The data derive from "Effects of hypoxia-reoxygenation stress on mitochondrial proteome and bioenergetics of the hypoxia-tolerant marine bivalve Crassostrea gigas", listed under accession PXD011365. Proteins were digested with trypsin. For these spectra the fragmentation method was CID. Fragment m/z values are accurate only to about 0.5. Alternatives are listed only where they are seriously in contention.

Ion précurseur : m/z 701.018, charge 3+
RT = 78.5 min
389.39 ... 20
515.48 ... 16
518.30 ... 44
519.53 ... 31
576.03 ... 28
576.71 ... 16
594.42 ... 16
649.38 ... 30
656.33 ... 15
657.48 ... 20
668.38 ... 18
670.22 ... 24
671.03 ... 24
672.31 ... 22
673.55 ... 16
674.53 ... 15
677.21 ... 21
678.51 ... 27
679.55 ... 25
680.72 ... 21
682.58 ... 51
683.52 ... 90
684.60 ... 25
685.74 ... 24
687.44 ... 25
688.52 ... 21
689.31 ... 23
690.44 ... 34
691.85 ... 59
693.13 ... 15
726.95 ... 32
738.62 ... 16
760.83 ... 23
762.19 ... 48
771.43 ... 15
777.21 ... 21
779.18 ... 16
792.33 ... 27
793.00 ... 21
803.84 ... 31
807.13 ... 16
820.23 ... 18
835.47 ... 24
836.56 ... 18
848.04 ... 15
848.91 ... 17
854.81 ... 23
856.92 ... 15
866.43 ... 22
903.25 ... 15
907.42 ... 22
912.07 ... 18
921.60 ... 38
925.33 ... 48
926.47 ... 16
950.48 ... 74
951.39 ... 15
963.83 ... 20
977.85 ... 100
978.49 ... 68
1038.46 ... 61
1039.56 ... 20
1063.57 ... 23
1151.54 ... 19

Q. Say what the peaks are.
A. y(6) at 835.47 | y(7) +D at 950.48 | y(8) +L at 1063.57 | b(7) at 925.33 | b(8) +I at 1038.46 | b(14) 2+ at 921.60 | b(15) 2+ +I at 977.85 | b(7)-H2O at 907.42 | y(3) or b(3) at 389.39 | y(4) or b(4) at 518.30 | y(5) or b(5) at 649.38 | y(11) 2+ or b(11) 2+ at 726.95 | y(12) 2+ or b(12) 2+ at 792.33 | b(13)-H2O 2+ or y(13)-H2O 2+ at 848.04 | y(13) 2+ or b(13) 2+ at 856.92 | b(7) M+1 at 926.47 | y(7) M+1 at 951.39 | b(8) M+1 at 1039.56

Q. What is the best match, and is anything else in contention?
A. IFQEMLYILDWMEEIK
Confidence: near certain
Next best: none in contention

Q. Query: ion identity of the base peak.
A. For m/z 977.85, the assignment is b(15) 2+: the first 15 residues (IFQEMLYILDWMEEI), charge 2+.

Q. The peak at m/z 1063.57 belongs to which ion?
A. The ion y(8) gives the peak at m/z 1063.57; it corresponds to the last 8 residues (LDWMEEIK), charge 1+.

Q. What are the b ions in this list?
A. b7, b8, b14 and b15.

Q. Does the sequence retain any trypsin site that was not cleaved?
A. There are none.